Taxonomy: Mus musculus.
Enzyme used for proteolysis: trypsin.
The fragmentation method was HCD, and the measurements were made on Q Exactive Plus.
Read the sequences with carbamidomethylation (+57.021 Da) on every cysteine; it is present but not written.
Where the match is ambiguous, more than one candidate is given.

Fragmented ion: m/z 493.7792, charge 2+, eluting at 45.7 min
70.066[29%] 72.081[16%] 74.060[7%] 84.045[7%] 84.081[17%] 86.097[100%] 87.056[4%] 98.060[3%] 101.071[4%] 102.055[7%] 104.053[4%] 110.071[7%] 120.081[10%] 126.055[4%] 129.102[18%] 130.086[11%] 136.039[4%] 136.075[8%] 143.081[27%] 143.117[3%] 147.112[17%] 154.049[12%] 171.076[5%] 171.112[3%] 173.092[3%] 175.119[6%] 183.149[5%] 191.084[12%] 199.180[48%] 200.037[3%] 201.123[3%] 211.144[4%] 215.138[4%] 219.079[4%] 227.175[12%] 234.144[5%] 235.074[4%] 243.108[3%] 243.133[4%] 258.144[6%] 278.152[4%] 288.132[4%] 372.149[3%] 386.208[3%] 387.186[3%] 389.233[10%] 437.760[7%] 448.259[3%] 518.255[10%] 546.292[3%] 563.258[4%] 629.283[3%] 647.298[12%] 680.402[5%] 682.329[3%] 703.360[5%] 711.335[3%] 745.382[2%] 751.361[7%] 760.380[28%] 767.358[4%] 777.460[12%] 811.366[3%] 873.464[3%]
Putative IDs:
#1 LIIENQEK 0.99
Molecular formula: C43H75N11O15
Precursor error: -0.6 ppm
Explained intensity: 54%
Bond coverage: 5 of 7
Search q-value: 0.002
From protein: LYR motif-containing protein 4 (Lyrm4, Q8K215)
Residues: 81-88
Protein's organism: Mus musculus
Order not fixed by the main ion series: N5-E7
Labelled peaks: 147.112 y1, 518.255 y4, 647.298 y5, 760.380 y6, 873.464 y7, 227.175 b2, 129.102 y1-18, 130.086 y1-17, 258.144 y2-18, 387.186 y3-17, 629.283 y5-18, 199.180 a2, 215.138 internal-IE-28, 243.108 internal-NQ, 243.133 internal-IE, 372.149 internal-ENQ, 84.045 imm. E-18, 84.081 imm. K-17, 86.097 imm. L/I, 87.056 imm. N, 101.071 imm. Q, 102.055 imm. E